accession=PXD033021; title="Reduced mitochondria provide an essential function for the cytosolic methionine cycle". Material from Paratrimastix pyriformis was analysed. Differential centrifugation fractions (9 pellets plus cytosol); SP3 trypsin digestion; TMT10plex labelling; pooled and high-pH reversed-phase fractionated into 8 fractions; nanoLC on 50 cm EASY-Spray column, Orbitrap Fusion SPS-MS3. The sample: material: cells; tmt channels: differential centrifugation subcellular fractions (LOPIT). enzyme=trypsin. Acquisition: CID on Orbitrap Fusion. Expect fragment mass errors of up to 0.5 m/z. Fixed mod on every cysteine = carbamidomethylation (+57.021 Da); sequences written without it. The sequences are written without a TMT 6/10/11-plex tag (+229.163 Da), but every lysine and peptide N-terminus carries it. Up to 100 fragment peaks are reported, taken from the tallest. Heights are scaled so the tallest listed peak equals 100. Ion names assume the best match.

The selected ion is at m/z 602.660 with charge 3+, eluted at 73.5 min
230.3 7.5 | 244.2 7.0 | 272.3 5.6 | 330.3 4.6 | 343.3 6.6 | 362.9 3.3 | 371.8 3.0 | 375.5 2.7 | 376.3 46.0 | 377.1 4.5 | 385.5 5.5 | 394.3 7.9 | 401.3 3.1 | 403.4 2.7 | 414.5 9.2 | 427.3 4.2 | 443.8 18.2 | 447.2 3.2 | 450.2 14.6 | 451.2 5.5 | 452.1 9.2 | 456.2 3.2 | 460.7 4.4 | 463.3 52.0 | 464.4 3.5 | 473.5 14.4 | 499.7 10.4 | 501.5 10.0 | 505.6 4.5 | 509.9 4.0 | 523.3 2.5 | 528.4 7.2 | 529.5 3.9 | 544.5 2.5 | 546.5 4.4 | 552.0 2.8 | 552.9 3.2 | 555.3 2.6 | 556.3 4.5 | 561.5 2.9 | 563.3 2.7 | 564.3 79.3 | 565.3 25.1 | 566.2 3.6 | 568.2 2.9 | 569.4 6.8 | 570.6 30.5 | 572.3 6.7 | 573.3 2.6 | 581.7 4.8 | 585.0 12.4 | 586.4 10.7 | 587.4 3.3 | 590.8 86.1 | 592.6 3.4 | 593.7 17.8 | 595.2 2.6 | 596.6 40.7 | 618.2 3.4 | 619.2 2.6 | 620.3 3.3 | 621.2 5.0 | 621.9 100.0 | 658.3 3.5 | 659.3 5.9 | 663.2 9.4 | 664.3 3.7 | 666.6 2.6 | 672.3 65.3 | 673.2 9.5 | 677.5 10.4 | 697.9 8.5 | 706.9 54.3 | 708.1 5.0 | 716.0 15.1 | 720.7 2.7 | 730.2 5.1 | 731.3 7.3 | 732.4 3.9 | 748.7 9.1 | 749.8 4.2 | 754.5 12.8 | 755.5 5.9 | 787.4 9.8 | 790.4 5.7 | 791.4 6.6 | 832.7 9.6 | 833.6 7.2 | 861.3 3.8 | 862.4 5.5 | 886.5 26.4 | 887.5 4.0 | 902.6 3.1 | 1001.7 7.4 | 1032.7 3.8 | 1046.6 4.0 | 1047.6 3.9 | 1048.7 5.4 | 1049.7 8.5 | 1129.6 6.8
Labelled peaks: 376.3: y1, 463.3: y2, 564.3: y3, 677.5: y4, 460.7: y6^2+, 787.4: b5, 886.5: b6, 443.8: b6^2+, 1129.6: b8, 621.9: b9^2+, 672.3: b10^2+, 706.9: b11-H2O^2+, 501.5: b7^2+ or y7-H2O^2+, 716.0: b11^2+ or y11-H2O^2+, 596.6: precursor-H2O^3+, 464.4: y2 iso1, 887.5: b6 iso1
Top candidate: QNEEGVDQLTSK
Confidence in the match: 0.99
Modified residues: only the fixed ones
Cleavages seen: 6 of 11
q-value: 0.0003
Protein's organism: Paratrimastix pyriformis